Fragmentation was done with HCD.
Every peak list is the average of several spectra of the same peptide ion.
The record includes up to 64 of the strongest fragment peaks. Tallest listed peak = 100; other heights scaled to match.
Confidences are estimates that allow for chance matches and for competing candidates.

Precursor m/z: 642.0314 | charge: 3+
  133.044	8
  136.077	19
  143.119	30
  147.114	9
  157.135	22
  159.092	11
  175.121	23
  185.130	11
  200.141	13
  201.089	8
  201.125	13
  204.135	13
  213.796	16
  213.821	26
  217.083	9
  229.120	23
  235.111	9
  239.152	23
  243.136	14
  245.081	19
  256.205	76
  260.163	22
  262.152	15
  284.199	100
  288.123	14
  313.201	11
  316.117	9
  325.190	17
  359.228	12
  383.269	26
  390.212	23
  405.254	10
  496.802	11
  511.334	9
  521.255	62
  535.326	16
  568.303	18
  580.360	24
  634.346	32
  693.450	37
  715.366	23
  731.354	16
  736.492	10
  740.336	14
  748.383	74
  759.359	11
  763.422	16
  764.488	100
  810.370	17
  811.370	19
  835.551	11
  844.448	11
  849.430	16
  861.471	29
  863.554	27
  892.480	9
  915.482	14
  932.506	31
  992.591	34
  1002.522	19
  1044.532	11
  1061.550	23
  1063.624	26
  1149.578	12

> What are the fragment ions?
157.14: int. LA-CO, 175.12: y1, 185.13: int. LA, 201.09: int. EA, 201.13: int. VE-CO, 229.12: int. VE, 262.15: y2, 284.20: int. GIL, 313.20: b2, 390.21: y3, 496.80: b9²⁺, 521.26: y4, 580.36: b5, 634.35: y5, 693.45: b6, 731.35: y6-NH3, 736.49: a7, 748.38: y6, 764.49: b7, 835.55: a8, 844.45: y7-NH3, 861.47: y7, 863.55: b8, 915.48: y8-NH3, 932.51: y8, 992.59: b9, 1044.53: y9-NH3, 1061.55: y9, 1063.62: b10

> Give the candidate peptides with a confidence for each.
* [Carbamidomethyl]-VRPGILAVEALNLMQSR (confidence 99%)